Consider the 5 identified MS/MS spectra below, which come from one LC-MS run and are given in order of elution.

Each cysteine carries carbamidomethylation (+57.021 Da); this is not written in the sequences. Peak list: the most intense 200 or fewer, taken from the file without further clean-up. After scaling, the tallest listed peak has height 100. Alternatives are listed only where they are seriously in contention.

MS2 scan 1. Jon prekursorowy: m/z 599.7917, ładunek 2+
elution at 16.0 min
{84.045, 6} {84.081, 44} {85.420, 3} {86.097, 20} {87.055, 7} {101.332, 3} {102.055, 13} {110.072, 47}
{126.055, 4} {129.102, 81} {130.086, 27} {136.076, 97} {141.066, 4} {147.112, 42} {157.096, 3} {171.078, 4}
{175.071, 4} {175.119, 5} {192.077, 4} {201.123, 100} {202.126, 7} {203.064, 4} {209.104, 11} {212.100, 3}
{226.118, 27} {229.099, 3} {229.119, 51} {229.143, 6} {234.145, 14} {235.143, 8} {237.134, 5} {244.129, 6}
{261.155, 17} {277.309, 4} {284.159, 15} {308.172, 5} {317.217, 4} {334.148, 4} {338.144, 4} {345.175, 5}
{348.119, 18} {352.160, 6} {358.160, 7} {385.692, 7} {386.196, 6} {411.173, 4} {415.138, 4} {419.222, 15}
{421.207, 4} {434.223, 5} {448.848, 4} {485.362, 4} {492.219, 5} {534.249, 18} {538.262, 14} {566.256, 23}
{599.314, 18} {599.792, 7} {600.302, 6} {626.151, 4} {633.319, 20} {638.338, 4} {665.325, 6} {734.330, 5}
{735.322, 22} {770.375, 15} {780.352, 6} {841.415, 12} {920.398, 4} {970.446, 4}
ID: DLEAHVDSANK, firm
Elemental formula: C49H79N15O20; Precursor mass error: +5.2 ppm; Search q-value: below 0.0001; Measured neutral mass: 1197.569 Da; Residues whose order the peaks leave open: D1-L2, S8-A9
Matched peaks: 84.05 immonium E-H2O, 84.08 immonium K-NH3, 86.10 immonium L/I, 87.06 immonium N, 102.06 immonium E, 110.07 immonium H, 129.10 y1-H2O, 130.09 y1-NH3, 147.11 y1, 175.07 int(DS-CO), 201.12 a2, 202.13 a2 13C, 203.06 int(DS), 209.10 int(AH), 229.12 b2, 237.13 int(HV), 244.13 y2-NH3, 261.16 y2, 308.17 int(AHV), 338.14 int(EAH), 352.16 int(HVD), 358.16 b3, 385.69 y7++, 386.20 y7++ 13C, 419.22 y4, 421.21 y8++, 534.25 y5, 538.26 a5, 566.26 b5, 633.32 y6, 665.33 b6, 770.38 y7, 780.35 b7, 841.42 y8, 920.40 b9-H2O, 970.45 y9

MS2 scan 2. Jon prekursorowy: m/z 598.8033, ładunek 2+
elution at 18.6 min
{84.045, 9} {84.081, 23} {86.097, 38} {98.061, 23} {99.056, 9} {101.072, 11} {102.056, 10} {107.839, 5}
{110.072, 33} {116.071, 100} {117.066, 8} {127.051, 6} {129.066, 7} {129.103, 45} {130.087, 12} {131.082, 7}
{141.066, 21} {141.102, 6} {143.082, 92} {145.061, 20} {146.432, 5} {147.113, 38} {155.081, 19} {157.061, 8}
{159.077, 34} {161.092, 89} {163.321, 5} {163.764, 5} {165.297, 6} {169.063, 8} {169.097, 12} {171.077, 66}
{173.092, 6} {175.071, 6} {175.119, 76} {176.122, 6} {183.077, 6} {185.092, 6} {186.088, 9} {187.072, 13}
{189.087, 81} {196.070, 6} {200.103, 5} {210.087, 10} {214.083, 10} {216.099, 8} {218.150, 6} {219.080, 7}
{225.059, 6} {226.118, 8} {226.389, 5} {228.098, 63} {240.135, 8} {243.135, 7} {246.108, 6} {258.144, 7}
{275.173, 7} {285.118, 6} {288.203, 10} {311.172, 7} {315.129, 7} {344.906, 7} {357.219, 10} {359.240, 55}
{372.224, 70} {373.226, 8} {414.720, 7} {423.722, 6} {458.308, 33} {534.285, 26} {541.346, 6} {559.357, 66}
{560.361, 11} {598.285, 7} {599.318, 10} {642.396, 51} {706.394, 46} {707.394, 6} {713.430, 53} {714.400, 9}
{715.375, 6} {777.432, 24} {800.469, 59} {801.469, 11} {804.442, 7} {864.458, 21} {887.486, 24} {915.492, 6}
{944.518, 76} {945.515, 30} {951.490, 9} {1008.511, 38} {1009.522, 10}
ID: STGSSAM(ox)TVALR, firm
Elemental formula: C47H85N15O19S; Precursor mass error: +4.5 ppm; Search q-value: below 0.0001; Measured neutral mass: 1195.592 Da; Residues whose order the peaks leave open: S1-T2
Matched peaks: 86.10 immonium L/I, 161.09 a2, 171.08 b2-H2O, 175.12 y1, 176.12 y1 13C, 189.09 b2, 228.10 b3-H2O, 246.11 b3, 288.20 y2, 315.13 b4-H2O, 359.24 y3, 458.31 y4, 541.35 y5-H2O, 559.36 y5, 560.36 y5 13C, 642.40 y6-CH4SO, 706.39 y6, 707.39 y6 13C, 713.43 y7-CH4SO, 777.43 y7, 864.46 y8, 944.52 y10-CH4SO, 945.52 y10-CH4SO 13C, 951.49 y9, 1008.51 y10, 1009.52 y10 13C

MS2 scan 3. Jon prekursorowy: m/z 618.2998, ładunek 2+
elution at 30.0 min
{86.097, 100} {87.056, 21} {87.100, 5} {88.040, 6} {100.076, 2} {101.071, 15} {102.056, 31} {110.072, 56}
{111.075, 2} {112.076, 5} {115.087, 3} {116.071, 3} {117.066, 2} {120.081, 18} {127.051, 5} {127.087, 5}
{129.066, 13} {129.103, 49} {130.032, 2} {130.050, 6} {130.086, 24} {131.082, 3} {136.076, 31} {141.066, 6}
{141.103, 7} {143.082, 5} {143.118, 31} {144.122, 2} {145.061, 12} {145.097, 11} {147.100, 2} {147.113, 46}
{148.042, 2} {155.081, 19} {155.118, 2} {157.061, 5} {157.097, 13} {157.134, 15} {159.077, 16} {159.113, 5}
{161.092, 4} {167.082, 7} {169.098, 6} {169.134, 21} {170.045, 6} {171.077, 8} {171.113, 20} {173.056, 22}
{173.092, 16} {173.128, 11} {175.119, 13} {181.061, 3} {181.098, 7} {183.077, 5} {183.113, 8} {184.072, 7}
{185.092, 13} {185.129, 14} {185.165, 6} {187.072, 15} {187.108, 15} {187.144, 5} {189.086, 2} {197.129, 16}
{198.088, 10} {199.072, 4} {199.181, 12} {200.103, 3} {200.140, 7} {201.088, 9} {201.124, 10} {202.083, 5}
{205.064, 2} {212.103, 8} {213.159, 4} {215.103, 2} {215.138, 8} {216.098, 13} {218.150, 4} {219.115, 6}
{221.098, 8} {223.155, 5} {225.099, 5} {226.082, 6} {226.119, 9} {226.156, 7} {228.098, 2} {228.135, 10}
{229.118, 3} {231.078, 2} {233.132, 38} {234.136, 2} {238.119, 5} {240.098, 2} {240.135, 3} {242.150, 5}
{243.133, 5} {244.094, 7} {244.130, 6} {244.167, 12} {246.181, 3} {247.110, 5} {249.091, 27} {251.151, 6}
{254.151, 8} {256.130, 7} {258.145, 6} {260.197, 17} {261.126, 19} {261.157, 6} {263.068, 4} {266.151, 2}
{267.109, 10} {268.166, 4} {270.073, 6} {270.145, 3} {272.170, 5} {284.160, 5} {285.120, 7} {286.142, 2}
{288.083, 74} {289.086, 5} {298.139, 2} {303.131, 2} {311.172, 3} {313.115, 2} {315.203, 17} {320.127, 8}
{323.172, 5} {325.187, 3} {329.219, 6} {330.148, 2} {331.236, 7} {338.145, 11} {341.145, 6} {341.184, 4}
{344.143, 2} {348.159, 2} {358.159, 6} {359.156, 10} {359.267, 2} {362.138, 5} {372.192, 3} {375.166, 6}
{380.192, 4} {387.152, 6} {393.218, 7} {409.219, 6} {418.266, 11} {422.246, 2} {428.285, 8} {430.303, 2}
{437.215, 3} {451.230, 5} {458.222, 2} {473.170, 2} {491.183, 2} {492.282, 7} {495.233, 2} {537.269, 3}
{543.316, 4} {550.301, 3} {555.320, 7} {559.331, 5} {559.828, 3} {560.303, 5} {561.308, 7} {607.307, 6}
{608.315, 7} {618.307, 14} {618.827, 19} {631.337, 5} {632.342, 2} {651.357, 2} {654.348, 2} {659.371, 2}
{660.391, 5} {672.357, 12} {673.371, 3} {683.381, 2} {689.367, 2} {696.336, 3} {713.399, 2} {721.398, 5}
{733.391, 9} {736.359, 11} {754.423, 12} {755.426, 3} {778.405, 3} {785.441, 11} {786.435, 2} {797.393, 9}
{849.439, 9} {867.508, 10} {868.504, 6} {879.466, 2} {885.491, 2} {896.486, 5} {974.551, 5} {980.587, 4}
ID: DGDVIEDVM(ox)VK, firm
Elemental formula: C51H86N12O21S; Precursor mass error: +8.0 ppm; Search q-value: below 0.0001; Measured neutral mass: 1234.585 Da; Residues whose order the peaks leave open: D1-G2
Matched peaks: 86.10 immonium L/I, 87.10 immonium L/I 13C, 88.04 a1, 102.06 immonium E, 129.10 y1-H2O, 130.09 y1-NH3, 145.06 a2, 147.11 y1, 173.06 b2, 246.18 y2, 270.07 b3-H2O, 288.08 b3, 289.09 b3 13C, 329.22 y3-CH4SO, 344.14 int(EDV), 358.16 int(IED), 359.16 a4, 362.14 int(DVM(ox)), 387.15 b4, 393.22 y3, 428.29 y4-CH4SO, 491.18 int(EDVM(ox)), 492.28 y4, 543.32 y5-CH4SO, 607.31 y5, 672.36 y6-CH4SO, 736.36 y6, 785.44 y7-CH4SO, 849.44 y7
Another precursor seems to contribute: M(ox)LSAGVTEAVLK [z=2] - 260.20 y2, 261.13 b2, 348.16 b3, 359.27 y3, 430.30 y4, 660.39 y6, 974.55 y10

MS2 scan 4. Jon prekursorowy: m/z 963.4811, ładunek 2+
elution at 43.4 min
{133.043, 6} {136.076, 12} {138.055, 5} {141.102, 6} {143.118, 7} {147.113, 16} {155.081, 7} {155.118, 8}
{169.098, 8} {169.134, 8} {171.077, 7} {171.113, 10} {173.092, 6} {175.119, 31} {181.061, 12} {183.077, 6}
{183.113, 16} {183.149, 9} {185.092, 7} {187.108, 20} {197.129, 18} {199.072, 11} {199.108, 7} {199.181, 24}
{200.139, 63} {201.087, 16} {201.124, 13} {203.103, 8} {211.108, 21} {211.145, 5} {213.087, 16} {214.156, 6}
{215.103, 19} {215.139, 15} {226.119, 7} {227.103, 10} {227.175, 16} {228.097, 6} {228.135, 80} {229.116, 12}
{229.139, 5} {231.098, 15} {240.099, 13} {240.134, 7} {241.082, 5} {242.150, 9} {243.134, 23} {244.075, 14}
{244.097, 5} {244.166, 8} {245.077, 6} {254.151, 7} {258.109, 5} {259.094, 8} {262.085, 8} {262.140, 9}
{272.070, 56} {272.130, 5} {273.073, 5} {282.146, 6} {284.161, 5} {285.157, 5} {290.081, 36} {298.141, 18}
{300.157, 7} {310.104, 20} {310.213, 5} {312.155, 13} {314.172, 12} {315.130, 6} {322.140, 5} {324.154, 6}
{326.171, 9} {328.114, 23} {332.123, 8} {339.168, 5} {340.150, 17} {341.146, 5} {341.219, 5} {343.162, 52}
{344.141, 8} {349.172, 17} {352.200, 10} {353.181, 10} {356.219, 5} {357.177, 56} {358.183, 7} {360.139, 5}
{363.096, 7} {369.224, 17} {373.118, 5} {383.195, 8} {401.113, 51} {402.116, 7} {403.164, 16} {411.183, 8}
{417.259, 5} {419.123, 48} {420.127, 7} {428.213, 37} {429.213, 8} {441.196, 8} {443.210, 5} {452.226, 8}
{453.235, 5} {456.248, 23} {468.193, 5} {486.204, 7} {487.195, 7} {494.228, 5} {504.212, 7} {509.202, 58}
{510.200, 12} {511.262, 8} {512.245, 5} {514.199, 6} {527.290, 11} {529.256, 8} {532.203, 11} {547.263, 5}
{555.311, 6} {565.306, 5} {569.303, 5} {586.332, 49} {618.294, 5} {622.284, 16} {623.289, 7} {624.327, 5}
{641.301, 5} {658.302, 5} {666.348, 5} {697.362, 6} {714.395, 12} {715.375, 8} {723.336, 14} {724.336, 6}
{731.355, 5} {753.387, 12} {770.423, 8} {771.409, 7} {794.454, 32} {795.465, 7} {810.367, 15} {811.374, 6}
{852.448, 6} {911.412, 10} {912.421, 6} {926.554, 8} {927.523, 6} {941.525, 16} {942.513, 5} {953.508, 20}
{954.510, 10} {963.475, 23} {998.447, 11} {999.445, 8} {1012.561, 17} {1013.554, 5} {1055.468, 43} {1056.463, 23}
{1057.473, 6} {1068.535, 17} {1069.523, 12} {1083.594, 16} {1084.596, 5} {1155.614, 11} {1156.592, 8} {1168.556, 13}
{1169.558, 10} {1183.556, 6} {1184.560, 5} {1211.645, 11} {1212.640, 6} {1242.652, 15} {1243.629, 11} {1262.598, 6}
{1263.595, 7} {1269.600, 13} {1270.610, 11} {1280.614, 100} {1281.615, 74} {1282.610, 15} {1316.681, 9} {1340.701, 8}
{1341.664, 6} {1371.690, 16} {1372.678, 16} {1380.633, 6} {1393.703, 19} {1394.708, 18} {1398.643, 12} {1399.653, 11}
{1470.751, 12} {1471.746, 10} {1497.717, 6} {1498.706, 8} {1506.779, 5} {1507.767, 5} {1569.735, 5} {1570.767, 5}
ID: LLETEEQAAFPLGGTPPR, good
Elemental formula: C86H136N22O28; Precursor mass error: -21.7 ppm; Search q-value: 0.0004; Measured neutral mass: 1924.948 Da; Residues whose order the peaks leave open: T4-E5, P11-G13, G14-T15
Matched peaks: 175.12 y1, 199.18 a2, 227.18 b2, 352.20 y3-NH3, 356.22 b3, 369.22 y3, 527.29 y5, 794.45 y8, 795.47 y8 13C, 941.53 y9, 1012.56 y10, 1083.59 y11, 1084.60 y11 13C, 1211.65 y12, 1212.64 y12 13C, 1340.70 y13, 1570.77 y15
Another precursor seems to contribute: NLEAVETLGSTSTICSDK [z=2] - 147.11 y1, 228.14 b2, 262.14 y2, 349.17 y3, 357.18 b3, 428.21 b4, 509.20 y4, 622.28 y5, 723.34 y6, 810.37 y7, 911.41 y8, 998.45 y9, 1055.47 y10, 1168.56 y11, 1269.60 y12, 1398.64 y13, 1497.72 y14

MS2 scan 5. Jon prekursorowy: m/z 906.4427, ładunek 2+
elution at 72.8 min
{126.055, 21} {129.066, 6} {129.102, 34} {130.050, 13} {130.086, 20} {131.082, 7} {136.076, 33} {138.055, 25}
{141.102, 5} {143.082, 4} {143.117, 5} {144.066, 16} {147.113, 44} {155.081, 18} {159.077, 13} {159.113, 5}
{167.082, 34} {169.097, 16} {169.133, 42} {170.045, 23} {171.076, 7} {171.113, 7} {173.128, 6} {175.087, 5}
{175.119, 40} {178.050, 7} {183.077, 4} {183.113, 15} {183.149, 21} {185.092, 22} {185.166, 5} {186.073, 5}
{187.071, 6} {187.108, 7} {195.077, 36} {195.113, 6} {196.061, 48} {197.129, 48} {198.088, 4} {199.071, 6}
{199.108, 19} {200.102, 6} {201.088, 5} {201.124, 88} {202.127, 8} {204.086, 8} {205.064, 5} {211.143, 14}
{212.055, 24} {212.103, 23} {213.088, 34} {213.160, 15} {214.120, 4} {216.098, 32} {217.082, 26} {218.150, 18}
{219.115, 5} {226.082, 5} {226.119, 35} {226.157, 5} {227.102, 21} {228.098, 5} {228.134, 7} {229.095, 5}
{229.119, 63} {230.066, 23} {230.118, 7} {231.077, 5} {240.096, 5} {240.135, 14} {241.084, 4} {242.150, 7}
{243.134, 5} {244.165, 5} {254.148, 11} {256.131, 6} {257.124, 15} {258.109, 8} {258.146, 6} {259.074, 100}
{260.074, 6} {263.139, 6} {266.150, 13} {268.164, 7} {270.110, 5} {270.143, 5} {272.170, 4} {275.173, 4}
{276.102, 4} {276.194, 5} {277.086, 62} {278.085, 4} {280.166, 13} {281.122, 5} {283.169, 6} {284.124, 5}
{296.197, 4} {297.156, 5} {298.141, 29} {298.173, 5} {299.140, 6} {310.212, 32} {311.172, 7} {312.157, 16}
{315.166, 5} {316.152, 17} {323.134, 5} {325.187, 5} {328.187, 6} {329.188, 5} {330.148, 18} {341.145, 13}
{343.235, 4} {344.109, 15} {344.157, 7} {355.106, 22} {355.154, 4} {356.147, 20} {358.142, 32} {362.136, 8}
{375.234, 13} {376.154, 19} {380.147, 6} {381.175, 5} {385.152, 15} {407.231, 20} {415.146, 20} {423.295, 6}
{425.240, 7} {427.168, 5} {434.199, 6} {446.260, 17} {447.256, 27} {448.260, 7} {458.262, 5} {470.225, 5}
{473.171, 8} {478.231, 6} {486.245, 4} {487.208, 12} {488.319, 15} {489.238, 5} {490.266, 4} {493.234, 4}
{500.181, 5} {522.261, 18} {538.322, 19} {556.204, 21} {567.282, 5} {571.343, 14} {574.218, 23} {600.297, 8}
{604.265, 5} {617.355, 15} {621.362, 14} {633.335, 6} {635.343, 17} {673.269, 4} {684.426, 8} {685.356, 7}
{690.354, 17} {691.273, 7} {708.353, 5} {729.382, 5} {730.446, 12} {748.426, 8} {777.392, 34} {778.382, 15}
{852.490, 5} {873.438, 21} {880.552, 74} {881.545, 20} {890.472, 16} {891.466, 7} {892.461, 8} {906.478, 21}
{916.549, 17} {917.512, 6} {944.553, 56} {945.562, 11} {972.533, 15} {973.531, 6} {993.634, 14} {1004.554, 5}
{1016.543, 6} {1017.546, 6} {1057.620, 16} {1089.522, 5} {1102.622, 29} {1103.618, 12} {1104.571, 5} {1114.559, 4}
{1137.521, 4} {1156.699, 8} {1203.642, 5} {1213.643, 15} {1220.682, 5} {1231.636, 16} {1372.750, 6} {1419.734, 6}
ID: EM(ox)VDTYLPVILDM(ox)IK, good
Elemental formula: C81H134N16O26S2; Precursor mass error: -21.4 ppm; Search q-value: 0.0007; Measured neutral mass: 1810.871 Da; Residues whose order the peaks leave open: E1-M2, D4-T5, P8-V9, M13-I14
Matched peaks: 129.10 y1-H2O, 130.09 y1-NH3, 136.08 immonium Y, 147.11 y1, 213.09 b2-CH4SO, 259.07 b2-H2O, 277.09 b2, 298.14 int(VDT-H2O), 310.21 int(LPV), 312.16 b3-CH4SO, 316.15 int(VDT), 343.24 y3-CH4SO, 358.14 b3-H2O, 362.14 int(M(ox)VD), 376.15 b3, 380.15 int(DTY), 407.23 y3, 423.30 int(LPVI), 458.26 y4-CH4SO, 473.17 b4-H2O, 489.24 int(ILDM(ox)), 522.26 y4, 538.32 int(PVILD), 571.34 y5-CH4SO, 574.22 b5-H2O, 635.34 y5, 684.43 y6-CH4SO, 685.36 int(PVILDM(ox)), 748.43 y6, 880.55 y8-CH4SO, 944.55 y8, 945.56 y8 13C, 993.63 y9-CH4SO, 1057.62 y9, 1156.70 y10-CH4SO, 1220.68 y10, 1419.73 y12-NH3

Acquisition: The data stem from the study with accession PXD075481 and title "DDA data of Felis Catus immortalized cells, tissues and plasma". The specimen is from Felis catus. Recorded for this sample: material: brain tissue; health: healthy. The digest was prepared with trypsin. Spectra from Q Exactive HF, fragmentation method HCD.